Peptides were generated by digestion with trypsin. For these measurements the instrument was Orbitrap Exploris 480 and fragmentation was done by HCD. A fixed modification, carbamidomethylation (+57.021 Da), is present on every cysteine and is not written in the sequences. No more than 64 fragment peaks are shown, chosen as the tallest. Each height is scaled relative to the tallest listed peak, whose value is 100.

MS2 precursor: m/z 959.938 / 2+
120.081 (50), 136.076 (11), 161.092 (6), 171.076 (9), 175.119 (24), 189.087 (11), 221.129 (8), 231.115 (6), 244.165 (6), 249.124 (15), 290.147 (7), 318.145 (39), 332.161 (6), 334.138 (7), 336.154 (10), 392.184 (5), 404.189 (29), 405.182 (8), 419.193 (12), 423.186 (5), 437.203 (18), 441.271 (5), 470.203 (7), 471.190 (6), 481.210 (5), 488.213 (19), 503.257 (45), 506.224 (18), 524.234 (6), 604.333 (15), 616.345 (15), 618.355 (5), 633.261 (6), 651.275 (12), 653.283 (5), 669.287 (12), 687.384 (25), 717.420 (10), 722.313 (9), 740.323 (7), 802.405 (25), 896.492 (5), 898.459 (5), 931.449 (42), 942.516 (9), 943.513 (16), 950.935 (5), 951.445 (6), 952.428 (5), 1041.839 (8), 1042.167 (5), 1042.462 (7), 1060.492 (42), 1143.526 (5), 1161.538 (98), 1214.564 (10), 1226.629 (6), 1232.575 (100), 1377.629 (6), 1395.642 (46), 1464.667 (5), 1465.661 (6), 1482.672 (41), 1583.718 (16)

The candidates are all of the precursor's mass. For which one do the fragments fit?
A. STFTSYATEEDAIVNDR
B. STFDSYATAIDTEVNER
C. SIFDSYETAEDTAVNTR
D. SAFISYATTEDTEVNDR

A

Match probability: 0.99
Peak assignments:
175.119,y1
290.147,y2
404.189,y3
503.257,y4
616.345,y5
687.384,y6
802.405,y7
931.449,y8
1060.492,y9
1161.538,y10
1232.575,y11
1395.642,y12
1482.672,y13
1583.718,y14
189.087,b2
336.154,b3
437.203,b4
524.234,b5
1143.526,y10-H2O
1214.564,y11-H2O
1377.629,y12-H2O
1464.667,y13-H2O
171.076,b2-H2O
318.145,b3-H2O
419.193,b4-H2O
506.224,b5-H2O
669.287,b6-H2O
740.323,b7-H2O
161.092,a2
950.935,parent-H2O^2+
221.129,internal TF-CO
231.115,internal TF-H2O
249.124,internal TF
423.186,internal TSYA
120.081,imm. F
136.076,imm. Y
1465.661,y13-H2O M+1